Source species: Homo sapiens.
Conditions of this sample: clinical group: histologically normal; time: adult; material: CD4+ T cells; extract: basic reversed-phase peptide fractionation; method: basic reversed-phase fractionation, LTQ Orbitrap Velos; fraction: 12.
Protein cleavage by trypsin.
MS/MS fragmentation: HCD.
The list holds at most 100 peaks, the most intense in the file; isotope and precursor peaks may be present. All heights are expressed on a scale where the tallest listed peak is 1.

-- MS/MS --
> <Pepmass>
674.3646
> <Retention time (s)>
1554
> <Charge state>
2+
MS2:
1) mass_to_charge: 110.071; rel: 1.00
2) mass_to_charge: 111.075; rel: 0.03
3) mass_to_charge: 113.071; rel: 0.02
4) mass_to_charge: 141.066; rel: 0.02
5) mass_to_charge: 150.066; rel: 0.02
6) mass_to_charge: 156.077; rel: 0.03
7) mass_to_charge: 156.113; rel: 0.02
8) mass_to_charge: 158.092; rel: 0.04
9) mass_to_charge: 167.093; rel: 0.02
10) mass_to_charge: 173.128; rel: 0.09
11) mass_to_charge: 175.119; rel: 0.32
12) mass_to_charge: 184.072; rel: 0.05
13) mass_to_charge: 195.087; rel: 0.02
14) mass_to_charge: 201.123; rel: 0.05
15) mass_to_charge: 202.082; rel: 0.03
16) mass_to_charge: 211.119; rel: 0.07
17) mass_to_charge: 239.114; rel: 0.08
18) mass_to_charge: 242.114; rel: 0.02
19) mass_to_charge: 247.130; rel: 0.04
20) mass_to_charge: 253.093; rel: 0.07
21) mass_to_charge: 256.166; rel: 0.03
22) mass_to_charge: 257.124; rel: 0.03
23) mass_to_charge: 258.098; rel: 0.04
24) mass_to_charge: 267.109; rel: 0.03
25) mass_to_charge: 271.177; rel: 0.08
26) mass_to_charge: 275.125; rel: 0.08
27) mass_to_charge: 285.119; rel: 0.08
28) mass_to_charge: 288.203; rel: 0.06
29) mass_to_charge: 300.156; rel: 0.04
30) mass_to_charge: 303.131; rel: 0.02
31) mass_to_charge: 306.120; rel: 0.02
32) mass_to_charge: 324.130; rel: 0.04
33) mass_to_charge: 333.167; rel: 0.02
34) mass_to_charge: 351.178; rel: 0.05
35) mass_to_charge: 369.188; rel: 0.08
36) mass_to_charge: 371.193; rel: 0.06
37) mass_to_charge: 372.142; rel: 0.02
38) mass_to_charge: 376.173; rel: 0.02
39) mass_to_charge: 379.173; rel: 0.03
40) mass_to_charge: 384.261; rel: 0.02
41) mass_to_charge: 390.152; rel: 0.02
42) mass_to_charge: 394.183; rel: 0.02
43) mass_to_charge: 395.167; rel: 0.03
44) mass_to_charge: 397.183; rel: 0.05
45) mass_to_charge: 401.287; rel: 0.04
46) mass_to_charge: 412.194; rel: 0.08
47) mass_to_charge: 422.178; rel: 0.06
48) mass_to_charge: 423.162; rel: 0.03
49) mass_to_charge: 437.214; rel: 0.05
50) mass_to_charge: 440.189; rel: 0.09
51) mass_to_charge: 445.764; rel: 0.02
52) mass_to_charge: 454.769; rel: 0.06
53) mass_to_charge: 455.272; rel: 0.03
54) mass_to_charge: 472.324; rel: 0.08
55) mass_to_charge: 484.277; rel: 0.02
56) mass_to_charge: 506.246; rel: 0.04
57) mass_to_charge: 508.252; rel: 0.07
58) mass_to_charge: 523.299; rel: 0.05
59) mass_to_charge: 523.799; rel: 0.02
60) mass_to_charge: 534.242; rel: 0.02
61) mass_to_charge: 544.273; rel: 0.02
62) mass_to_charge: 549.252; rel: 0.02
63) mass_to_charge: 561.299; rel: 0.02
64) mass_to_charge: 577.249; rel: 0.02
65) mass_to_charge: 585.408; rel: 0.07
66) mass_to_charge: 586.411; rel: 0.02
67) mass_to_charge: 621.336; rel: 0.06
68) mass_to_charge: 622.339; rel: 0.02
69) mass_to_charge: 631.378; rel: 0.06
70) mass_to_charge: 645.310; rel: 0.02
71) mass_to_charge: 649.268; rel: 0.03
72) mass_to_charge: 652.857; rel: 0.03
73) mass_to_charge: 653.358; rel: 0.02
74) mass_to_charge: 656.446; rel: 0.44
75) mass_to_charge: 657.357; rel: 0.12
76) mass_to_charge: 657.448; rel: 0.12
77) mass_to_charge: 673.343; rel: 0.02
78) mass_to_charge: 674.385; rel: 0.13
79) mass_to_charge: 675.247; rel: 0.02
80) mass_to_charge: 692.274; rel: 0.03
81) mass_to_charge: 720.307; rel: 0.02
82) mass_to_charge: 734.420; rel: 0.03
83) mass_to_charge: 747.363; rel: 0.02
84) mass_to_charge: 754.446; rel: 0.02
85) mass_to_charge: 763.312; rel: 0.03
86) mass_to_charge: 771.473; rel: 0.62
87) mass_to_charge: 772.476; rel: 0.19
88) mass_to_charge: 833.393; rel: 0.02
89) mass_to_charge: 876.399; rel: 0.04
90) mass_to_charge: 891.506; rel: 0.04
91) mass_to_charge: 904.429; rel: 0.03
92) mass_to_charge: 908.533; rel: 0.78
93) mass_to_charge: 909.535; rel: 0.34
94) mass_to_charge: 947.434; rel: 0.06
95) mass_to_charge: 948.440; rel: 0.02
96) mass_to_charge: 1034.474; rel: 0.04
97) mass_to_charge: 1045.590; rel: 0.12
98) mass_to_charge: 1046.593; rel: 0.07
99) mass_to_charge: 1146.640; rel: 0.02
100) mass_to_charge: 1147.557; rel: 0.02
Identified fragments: 175.119 y1 | 288.203 y2 | 401.287 y3 | 472.324 y4 | 585.408 y5 | 656.446 y6 | 771.473 y7 | 908.533 y8 | 454.769 y8^2 | 1045.590 y9 | 523.299 y9^2 | 1146.640 y10 | 202.082 b2 | 303.131 b3 | 440.189 b4 | 577.249 b5 | 692.274 b6 | 763.312 b7 | 876.399 b8 | 947.434 b9 | 158.092 y1-17 | 271.177 y2-17 | 384.261 y3-17 | 754.446 y7-17 | 891.506 y8-17 | 445.764 y8-18^2 | 184.072 b2-18 | 285.119 b3-18 | 422.178 b4-18 | 412.194 a4 | 549.252 a5 | 211.119 int TH-28 | 239.114 int TH | 247.130 int HH-28 | 253.093 int HD | 256.166 int ALA | 275.125 int HH | 300.156 int DAL | 324.130 int HDA | 371.193 int DALA | 376.173 int THH | 390.152 int HHD | 437.214 int HDAL | 110.071 imm H | 111.075 imm H+i | 455.272 y8^2+i | 523.799 y9^2+i | 586.411 y5+i | 657.448 y6+i | 772.476 y7+i | 909.535 y8+i | 948.440 b9+i | 1046.593 y9+i
First choice: [+43.0058]-GTTHHDALAILR
Probability: 99%
Modified residues: carbamylation on the N-terminus | Error: +6.8 ppm | Matched intensity: 78% | Cleavages seen: 10 of 11 | Protein: Pro-interleukin-16 (IL16, Q14005) | Neutral mass: 1346.715 Da | Stretches of unproven order: G1-T2